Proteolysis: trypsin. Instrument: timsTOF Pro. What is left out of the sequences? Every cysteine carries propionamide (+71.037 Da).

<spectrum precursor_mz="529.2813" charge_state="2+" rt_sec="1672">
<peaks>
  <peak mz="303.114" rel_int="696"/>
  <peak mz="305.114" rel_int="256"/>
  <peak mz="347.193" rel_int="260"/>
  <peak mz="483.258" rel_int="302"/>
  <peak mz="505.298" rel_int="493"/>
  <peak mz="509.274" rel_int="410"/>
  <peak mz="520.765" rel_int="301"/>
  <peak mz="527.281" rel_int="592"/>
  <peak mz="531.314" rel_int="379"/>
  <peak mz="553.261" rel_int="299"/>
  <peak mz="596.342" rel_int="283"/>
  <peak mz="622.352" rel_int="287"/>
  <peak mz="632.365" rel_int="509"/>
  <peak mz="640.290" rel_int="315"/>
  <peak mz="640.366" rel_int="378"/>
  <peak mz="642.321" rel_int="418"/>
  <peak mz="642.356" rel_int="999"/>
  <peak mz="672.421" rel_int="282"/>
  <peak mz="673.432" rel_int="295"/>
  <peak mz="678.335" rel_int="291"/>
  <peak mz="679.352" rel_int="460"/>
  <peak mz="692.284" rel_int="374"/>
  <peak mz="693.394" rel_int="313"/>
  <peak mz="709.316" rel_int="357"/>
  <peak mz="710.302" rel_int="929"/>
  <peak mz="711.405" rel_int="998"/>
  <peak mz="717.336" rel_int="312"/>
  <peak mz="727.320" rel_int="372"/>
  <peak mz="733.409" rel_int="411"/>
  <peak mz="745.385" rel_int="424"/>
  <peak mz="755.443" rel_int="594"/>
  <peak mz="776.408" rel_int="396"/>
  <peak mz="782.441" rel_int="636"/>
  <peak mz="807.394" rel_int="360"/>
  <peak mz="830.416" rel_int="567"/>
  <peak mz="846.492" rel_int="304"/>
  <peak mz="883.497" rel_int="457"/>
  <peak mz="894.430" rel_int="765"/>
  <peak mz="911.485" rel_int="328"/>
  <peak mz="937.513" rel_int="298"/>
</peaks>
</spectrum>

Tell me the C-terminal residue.
It is lysine (K).

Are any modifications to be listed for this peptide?
Nope.

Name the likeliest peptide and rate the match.
CGAIHSSIAK, 0.99

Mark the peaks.
y6 at 642.356, b3 at 303.114, y7 at 755.443, y5 at 505.298, y9 at 883.497, b7 at 727.320, b7-H2O at 709.316, b6 at 640.290, p-NH3²⁺ at 520.765, b5 at 553.261

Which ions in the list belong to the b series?
b3, b5, b6 and b7.

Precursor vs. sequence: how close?
Calculated m/z 529.2766 implies an error of +8.9 ppm.

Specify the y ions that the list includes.
y5, y6, y7 and y9.